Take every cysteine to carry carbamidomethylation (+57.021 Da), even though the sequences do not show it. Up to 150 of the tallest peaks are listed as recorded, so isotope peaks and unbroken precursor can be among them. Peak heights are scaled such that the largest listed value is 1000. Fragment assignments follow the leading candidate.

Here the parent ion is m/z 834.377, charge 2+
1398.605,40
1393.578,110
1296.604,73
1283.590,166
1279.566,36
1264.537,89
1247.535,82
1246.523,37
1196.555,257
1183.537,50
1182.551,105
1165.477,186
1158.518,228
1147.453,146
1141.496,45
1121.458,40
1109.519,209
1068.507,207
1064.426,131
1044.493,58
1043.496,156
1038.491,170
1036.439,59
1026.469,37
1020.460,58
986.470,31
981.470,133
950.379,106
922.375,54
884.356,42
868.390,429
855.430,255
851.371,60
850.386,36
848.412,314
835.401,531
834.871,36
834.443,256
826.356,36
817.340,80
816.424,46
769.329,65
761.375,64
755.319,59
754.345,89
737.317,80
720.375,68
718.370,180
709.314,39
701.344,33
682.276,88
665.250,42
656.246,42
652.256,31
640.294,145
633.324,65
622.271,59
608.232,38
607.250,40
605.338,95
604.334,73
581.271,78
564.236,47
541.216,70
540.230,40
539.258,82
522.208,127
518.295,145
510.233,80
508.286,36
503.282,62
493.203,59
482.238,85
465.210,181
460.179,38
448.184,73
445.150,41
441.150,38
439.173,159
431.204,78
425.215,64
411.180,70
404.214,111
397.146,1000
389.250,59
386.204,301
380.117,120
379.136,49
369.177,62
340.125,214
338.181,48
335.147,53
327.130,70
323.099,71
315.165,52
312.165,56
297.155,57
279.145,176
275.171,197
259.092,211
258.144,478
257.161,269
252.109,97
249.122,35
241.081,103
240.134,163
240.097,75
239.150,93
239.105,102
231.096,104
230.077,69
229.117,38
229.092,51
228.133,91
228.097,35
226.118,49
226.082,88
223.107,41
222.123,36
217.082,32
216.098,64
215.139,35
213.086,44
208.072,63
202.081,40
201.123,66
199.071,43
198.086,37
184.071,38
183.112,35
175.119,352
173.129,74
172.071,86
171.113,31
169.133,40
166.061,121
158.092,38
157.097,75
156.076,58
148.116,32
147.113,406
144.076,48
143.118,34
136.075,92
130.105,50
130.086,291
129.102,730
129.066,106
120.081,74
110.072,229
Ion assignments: 147.113 is y1, 275.171 is y2, 404.214 is y3, 503.282 is y4, 604.334 is y5, 718.370 is y6, 855.430 is y7, 986.470 is y8, 1043.496 is y9, 1158.518 is y10, 226.082 is b2, 340.125 is b3, 397.146 is b4, 510.233 is b5, 682.276 is b7, 950.379 is b9, 1064.426 is b10, 1165.477 is b11, 1264.537 is b12, 1393.578 is b13, 129.102 is y1-H2O, 130.086 is y1-NH3, 257.161 is y2-H2O, 258.144 is y2-NH3, 386.204 is y3-H2O, 701.344 is y6-NH3, 1026.469 is y9-NH3, 1141.496 is y10-NH3, 208.072 is b2-H2O, 323.099 is b3-NH3, 379.136 is b4-H2O, 380.117 is b4-NH3, 493.203 is b5-NH3, 607.250 is b6-H2O, 608.232 is b6-NH3, 665.250 is b7-NH3, 1147.453 is b11-H2O, 1246.523 is b12-H2O, 198.086 is a2, 482.238 is a5, 143.118 is internal-GL-CO, 144.076 is internal-NG-CO, 171.113 is internal-GL, 172.071 is internal-NG, 173.129 is internal-TV-CO, 183.112 is internal-TV-H2O, 201.123 is internal-TV, 216.098 is internal-NT, 229.092 is internal-NN, 229.117 is internal-LD, 252.109 is internal-HN, 297.155 is internal-NTV-H2O, 315.165 is internal-NTV, 110.072 is imm. H, 130.105 is y1-H2O M+1, 148.116 is y1 M+1, 1044.493 is y9 M+1
ID: [Gln->pyro-Glu]-QNNGLDGMHNTVEQK (99%)
PTMs: cyclisation to pyroglutamate on the N-terminus
Molecular formula: C67H106N22O26S
Explained intensity: 47%
Cleavages seen: 13 of 14
Neutral mass: 1666.739 Da

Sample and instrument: Organisms in this study: Spodoptera frugiperda and Trichoplusia ni. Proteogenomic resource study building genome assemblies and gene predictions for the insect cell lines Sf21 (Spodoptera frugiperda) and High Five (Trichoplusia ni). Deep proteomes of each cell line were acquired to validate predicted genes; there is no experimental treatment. Experimental condition: strain: Sf21; material: cells; extract: tryptic peptides, high pH reversed-phase prefractionated; method: MaxQuant Andromeda peak list, HCD FTMS. Digestion enzyme: trypsin. Multiply charged fragments may be listed at their singly charged m/z, since the data were charge-deconvoluted.